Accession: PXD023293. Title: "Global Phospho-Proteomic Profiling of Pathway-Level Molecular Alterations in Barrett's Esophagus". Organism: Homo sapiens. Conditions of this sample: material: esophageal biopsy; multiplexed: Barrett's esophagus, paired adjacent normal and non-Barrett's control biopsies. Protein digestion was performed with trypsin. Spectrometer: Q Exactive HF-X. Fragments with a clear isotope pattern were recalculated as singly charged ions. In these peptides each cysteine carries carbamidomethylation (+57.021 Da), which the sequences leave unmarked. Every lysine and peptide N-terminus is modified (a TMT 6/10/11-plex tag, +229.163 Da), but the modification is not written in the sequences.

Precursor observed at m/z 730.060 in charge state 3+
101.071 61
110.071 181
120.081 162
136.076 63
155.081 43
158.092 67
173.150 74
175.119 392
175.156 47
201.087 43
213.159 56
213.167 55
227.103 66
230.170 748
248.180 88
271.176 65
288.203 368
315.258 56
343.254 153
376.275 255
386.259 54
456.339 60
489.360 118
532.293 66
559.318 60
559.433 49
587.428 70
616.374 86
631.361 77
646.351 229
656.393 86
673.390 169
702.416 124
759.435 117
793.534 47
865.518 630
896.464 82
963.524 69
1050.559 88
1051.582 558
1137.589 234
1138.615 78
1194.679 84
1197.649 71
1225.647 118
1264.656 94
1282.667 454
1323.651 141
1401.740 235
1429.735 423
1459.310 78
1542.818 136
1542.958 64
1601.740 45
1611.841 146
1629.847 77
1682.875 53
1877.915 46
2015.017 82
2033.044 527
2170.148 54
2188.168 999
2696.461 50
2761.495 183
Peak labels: y1 (175.119), y2 (288.203), y5 (559.318), y6 (646.351), y7 (759.435), y9 (963.524), y10 (1050.559), y11 (1137.589), y13 (1323.651), y15 (1601.740), b1 (587.428), b3 (865.518), b5 (1051.582), b6 (1138.615), b7 (1225.647), b8 (1282.667), b9 (1429.735), b10 (1542.818), b11 (1629.847), y1-NH3 (158.092), y2-NH3 (271.176), b8-H2O (1264.656), b11-H2O (1611.841), b12-H2O (1682.875), a1 (559.433), a7 (1197.649), a9 (1401.740), precursor (2188.168), internal-AE (201.087), immonium F (120.081), immonium Y (136.076), tag ion (230.170)
Peptide: KYDADSSGFISAAELR - secure
Molecular formula: C91[13C]8H156N22[15N]2O31
Matched intensity: 68%
Bonds covered: 11 of 15
Source protein: Secretagogin (SCGN, O76038)
Organism: Homo sapiens
Residues the ladder does not order: Y2-D3, A4-D5, A12-E14